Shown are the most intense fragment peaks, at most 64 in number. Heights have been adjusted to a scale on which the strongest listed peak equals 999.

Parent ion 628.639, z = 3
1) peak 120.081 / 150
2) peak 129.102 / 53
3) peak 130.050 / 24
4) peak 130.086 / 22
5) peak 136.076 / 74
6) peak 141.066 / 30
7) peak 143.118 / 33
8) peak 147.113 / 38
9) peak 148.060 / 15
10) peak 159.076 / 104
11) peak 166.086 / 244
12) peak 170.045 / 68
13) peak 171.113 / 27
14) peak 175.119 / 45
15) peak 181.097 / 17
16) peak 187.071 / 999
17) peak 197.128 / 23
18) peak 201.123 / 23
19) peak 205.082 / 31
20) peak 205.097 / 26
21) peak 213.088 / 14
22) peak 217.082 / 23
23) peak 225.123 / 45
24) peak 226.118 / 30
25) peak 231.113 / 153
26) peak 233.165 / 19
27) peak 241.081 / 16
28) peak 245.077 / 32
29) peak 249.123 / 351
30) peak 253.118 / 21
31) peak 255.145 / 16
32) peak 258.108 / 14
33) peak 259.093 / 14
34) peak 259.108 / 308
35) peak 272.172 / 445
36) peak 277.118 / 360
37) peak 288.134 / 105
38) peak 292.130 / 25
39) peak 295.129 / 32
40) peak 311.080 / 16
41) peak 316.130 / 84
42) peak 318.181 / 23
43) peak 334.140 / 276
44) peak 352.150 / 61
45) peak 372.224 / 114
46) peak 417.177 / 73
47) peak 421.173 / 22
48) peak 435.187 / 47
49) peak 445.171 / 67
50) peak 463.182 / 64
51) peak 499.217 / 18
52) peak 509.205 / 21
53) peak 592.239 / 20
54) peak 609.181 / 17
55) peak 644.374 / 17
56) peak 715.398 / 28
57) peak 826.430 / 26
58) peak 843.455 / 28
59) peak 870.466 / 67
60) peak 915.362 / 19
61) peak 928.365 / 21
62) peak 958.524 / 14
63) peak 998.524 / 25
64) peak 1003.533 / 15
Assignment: YQEYTNELQETLPQK - high
Mods: none
Formula: C83H126N20O30
Share of listed intensity explained: 9%
From protein: Serine/threonine-protein kinase TBK1 (TBK1, Q9UHD2)
Location: 647-661
Protein's organism: Homo sapiens
Observed mass: 1882.895 Da
Explained peaks:
129.102  y1-H2O
130.086  y1-NH3
136.076  imm Y
147.113  y1
292.130  b2
372.224  y3
421.173  b3
715.398  y6
826.430  y7-NH3
843.455  y7
928.365  b7

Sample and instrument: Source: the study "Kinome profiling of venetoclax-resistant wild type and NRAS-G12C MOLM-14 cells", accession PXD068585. Sample: Homo sapiens. Recorded for this sample: strain: MOLM-14; material: cells; genotype: NRAS G12C; extract: multiplexed kinase inhibitor bead enrichment. Proteins were digested with trypsin. Run on Q Exactive HF, fragmented with HCD.